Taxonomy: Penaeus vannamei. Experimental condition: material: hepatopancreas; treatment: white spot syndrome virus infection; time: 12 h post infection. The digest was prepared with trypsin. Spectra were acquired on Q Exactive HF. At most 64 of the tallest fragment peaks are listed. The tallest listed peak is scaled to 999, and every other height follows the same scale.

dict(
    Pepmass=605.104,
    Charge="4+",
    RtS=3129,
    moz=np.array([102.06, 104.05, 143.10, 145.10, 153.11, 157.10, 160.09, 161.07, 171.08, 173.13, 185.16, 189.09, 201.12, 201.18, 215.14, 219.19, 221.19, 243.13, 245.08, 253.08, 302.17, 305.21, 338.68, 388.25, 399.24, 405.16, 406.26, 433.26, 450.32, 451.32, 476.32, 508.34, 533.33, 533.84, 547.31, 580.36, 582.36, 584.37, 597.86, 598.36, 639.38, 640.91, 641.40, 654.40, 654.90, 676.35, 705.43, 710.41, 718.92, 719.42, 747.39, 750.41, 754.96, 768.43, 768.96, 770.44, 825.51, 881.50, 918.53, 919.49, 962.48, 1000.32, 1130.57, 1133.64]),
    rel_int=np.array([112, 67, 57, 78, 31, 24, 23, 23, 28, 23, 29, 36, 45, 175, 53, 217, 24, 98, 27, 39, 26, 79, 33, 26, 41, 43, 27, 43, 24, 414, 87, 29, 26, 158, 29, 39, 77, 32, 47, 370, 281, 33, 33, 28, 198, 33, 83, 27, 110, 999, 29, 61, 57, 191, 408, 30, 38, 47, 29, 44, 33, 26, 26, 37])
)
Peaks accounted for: 451.32 = y1, 582.36 = y2, 639.38 = y3, 768.43 = y4, 881.50 = y5, 406.26 = b1, 476.32 = b3++, 533.84 = b4++, 598.36 = b5++, 654.90 = b6++, 719.42 = b7++, 768.96 = b8++, 918.53 = b11++, 750.41 = y4-H2O, 710.41 = b7-H2O++, 215.14 = internal EL-CO, 243.13 = internal EL, 245.08 = internal DE, 102.06 = Imm-E, 104.05 = Imm-M, 305.21 = cleaved tag
Possible sequences:
1. (itraq8)-TLK(itraq8)DELEVIEGMK(itraq8) 99%
Mods: an iTRAQ 8-plex tag on the N-terminus, an iTRAQ 8-plex tag on K3 and an iTRAQ 8-plex tag on K13; Chemical formula: C86[13C]21H185N24[15N]3O32S; Explained intensity: 66%; Bond coverage: 11 of 12; Neutral mass: 2416.387 Da